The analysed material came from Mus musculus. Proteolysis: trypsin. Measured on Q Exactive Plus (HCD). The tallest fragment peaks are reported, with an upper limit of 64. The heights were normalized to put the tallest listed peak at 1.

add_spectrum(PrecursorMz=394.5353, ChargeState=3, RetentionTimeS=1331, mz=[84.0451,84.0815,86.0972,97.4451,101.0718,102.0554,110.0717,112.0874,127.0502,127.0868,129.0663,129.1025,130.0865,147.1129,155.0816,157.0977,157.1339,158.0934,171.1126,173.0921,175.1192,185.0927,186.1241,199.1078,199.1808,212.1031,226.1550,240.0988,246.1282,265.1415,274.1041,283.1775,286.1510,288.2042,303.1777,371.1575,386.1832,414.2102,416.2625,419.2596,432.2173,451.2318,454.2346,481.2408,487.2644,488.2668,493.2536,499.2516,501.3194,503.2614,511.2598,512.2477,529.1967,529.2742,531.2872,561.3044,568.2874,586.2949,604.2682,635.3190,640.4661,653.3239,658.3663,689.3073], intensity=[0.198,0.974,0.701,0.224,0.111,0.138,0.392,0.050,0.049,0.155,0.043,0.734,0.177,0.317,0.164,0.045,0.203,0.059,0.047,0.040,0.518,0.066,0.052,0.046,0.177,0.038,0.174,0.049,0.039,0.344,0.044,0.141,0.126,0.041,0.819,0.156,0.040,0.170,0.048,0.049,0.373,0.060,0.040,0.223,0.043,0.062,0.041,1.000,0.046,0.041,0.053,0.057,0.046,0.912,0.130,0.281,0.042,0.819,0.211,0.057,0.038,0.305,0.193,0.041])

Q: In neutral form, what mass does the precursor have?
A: 1180.584 Da, i.e. (m/z − 1.00728) × 3.

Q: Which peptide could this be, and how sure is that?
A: KPSEGPGPEQR [0.99]

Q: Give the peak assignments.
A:
imm(E-H2O) 84.0451
imm(K-NH3) 84.0815
imm(Q) 101.0718
imm(E) 102.0554
imm(R-NH3) 112.0874
internal GP-CO 127.0868
internal GP 155.0816
b3++ 157.0977
y1-NH3+ 158.0934
y1+ 175.1192
internal PS 185.0927
internal GPG 212.1031
b2+ 226.1550
y4++ 265.1415
internal SEG 274.1041
y2-NH3+ 286.1510
y2+ 303.1777
internal PSEG 371.1575
y3-H2O+ 414.2102
y3+ 432.2173
b5-H2O+ 481.2408
b5+ 499.2516
y4-H2O+ 511.2598
y4-NH3+ 512.2477
y4+ 529.2742
y5-H2O+ 568.2874
y5+ 586.2949
b7-H2O+ 635.3190
b7+ 653.3239

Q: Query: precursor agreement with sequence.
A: The theoretical m/z is 394.5352, which gives an error of +0.4 ppm.

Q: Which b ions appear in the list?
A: b2, b3, b5 and b7.

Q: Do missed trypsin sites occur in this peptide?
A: No missed cleavages.

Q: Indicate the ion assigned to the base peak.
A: The peak at m/z 499.2516 is b5+: the first 5 residues (KPSEG), charge 1+.